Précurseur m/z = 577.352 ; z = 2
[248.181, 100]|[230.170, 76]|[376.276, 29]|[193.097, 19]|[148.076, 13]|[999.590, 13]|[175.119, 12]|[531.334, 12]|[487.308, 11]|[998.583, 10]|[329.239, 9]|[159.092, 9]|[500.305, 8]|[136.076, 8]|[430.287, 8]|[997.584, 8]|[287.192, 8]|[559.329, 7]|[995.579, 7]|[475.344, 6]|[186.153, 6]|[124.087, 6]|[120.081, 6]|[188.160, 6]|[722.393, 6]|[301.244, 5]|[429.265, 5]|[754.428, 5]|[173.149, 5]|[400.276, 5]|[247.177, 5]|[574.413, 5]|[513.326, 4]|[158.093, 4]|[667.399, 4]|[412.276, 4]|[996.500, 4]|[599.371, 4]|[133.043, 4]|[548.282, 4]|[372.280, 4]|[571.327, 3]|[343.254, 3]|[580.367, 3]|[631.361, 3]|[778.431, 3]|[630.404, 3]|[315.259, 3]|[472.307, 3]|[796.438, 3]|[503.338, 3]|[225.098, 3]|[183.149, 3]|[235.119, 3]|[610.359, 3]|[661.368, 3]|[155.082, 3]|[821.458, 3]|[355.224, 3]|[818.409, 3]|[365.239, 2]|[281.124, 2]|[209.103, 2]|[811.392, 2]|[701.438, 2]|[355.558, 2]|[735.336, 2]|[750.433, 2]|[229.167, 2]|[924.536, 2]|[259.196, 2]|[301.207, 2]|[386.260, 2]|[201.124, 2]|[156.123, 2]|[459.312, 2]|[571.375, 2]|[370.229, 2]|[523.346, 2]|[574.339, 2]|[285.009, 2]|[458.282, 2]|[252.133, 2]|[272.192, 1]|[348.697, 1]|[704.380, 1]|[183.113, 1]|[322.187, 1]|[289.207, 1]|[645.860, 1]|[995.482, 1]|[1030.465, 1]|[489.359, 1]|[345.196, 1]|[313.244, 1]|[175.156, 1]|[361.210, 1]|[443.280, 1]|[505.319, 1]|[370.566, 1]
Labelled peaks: 376.276 y1, 523.346 y2, 580.367 y3, 667.399 y4, 754.428 y5, 287.192 b1, 400.276 b2, 487.308 b3, 574.339 b4, 631.361 b5, 778.431 b6, 259.196 a1, 372.280 a2, 459.312 a3, 750.433 a6, 120.081 immonium F, 230.170 whole tag
Possible peptides:
1. [TMT6plex]-GLSSGFK[TMT6plex], 0.90
Cleavages seen: 6 of 6
Organism: Homo sapiens
Measured neutral mass: 1152.689 Da
Order not shown by the fragments: none

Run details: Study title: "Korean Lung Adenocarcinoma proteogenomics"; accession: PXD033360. The origin of the sample is Homo sapiens. Digest: trypsin. The instrument in this experiment was Q Exactive; ions were fragmented by HCD.